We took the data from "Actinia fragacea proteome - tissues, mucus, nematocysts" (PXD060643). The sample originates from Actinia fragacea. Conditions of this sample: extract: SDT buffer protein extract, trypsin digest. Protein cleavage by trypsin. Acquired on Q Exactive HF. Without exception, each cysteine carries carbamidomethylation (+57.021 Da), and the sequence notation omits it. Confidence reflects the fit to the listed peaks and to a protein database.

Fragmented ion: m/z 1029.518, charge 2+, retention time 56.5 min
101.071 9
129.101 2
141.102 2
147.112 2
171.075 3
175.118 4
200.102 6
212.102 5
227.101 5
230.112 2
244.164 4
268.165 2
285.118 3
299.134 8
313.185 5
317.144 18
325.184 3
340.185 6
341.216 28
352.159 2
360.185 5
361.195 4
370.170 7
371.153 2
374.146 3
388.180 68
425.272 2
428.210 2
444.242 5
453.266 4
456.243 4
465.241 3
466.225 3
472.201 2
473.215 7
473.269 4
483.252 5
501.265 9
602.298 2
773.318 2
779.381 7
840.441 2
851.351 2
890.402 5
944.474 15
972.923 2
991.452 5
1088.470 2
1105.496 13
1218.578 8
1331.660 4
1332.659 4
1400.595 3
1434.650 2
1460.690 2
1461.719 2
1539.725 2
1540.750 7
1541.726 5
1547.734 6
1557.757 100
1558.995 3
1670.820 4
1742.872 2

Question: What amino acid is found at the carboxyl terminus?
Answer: R, arginine.

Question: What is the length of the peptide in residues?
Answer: 18 residues in total.

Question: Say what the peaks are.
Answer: [(1557.757, "y13"), (388.180, "b4"), (341.216, "internal LIN"), (317.144, "b3"), (1105.496, "y9"), (501.265, "b5"), (101.071, "Imm-Q"), (299.134, "b3-H2O"), (1218.578, "y10"), (370.170, "b4-H2O"), (779.381, "y13++"), (473.215, "y3-NH3"), (340.185, "internal IPE"), (200.102, "internal QA"), (991.452, "y8"), (227.101, "internal PE"), (313.185, "internal QAI"), (483.252, "b5-H2O"), (890.402, "y7"), (360.185, "a4"), (212.102, "internal TQ-H2O"), (473.269, "a5"), (1332.659, "y11 iso1"), (361.195, "y2"), (453.266, "internal IPEL"), (1331.660, "y11"), (175.118, "y1"), (171.075, "b2-H2O"), (371.153, "b4-NH3"), (1088.470, "y9-NH3"), (1460.690, "y12"), (230.112, "internal TQ"), (840.441, "b8")]

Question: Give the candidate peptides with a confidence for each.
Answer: STQAIPELINTGNQTEWR (confidence 99%)

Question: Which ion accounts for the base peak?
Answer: The ion y13 gives the peak at m/z 1557.757; it corresponds to the last 13 residues (PELINTGNQTEWR), charge 1+.

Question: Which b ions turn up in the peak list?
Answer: b3, b4, b5 and b8.

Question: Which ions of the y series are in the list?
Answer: y1, y2, y7, y8, y9, y10, y11, y12 and y13.